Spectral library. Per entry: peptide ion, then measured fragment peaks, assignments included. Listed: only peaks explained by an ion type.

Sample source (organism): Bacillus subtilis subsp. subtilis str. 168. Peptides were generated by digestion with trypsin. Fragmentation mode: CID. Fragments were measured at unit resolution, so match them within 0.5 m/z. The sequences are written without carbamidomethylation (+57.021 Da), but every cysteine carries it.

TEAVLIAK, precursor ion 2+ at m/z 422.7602
203.05 ; intensité 16 <a2>
231.00 ; intensité 31 <b2>
302.16 ; intensité 5 <b3>
413.57 ; intensité 65 <prec-H2O 2+>
444.34 ; intensité 7 <y4>
543.38 ; intensité 10 <y5>
614.46 ; intensité 100 <y6>
680.43 ; intensité 3 <b7-H2O>
743.44 ; intensité 3 <y7>
Chance of being right: 98%

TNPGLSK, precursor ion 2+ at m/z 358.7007
198.07 ; intensité 2 <b2-H2O>
199.07 ; intensité 4 <b2-NH3>
216.06 ; intensité 39 <b2>
234.25 ; intensité 2 <y2>
251.15 ; intensité 3 <y5 2+>
349.61 ; intensité 11 <prec-H2O 2+>
501.37 ; intensité 100 <y5>
Chance of being right: 95%

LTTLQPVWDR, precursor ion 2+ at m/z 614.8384
215.17 ; intensité 3 <b2>
290.06 ; intensité 2 <y2>
298.09 ; intensité 8 <b3-H2O>
316.21 ; intensité 2 <b3>
400.99 ; intensité 7 <y6 2+>
411.20 ; intensité 8 <b4-H2O>
429.26 ; intensité 5 <b4>
476.29 ; intensité 5 <y3>
498.78 ; intensité 19 <y8-H2O 2+>
507.86 ; intensité 10 <y8 2+>
529.31 ; intensité 3 <a5>
539.32 ; intensité 11 <b5-H2O>
557.34 ; intensité 28 <b5>
605.81 ; intensité 16 <prec-H2O 2+>
654.51 ; intensité 2 <b6>
672.38 ; intensité 100 <y5>
673.44 ; intensité 5 <y5 iso1>
753.57 ; intensité 3 <b7>
783.56 ; intensité 3 <y6-NH3>
800.50 ; intensité 42 <y6>
801.54 ; intensité 1 <y6 iso1>
913.62 ; intensité 7 <y7>
939.66 ; intensité 2 <b8>
1014.59 ; intensité 14 <y8>
Chance of being right: 99%